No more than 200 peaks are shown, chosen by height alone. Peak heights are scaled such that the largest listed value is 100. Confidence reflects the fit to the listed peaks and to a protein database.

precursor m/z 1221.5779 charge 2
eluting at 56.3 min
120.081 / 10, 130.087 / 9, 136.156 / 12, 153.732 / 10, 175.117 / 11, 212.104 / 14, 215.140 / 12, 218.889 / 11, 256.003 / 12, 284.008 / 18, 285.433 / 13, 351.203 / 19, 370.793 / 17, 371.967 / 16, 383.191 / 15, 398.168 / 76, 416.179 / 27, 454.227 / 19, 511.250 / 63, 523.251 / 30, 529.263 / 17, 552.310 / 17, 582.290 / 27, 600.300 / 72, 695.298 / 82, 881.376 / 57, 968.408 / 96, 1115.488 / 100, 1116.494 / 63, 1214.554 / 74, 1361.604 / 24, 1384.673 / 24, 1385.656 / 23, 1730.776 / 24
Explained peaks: 351.203 -> y3, 523.251 -> y5, 695.298 -> y7, 881.376 -> y8, 968.408 -> y9, 1115.488 -> y10, 1214.554 -> y11, 1384.673 -> y13, 416.179 -> b4, 529.263 -> b5, 600.300 -> b6, 130.087 -> y1-NH3, 398.168 -> b4-H2O, 511.250 -> b5-H2O, 582.290 -> b6-H2O, 215.140 -> int TL, 120.081 -> F immonium, 1116.494 -> y10 M+1
Assignment: DAQTLALTDEGLVFSWGDGDFGK
Probability: 0.99
Formula: C109H160N26O38
Calculated mass: 2441.1387 Da
Precursor error: +1.0 ppm
Share of listed intensity explained: 77%
Bonds covered: 11 of 22
Protein match: E3 ubiquitin-protein ligase HERC2 (HERC2, O95714)
Neutral mass: 2441.141 Da
Order taken from the database: D1-T4, L7-E10, G11-L12, G17-D18, G19-D20, F21-K23

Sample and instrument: Material from Homo sapiens was analysed. The digesting enzyme was trypsin. Frag. method: HCD.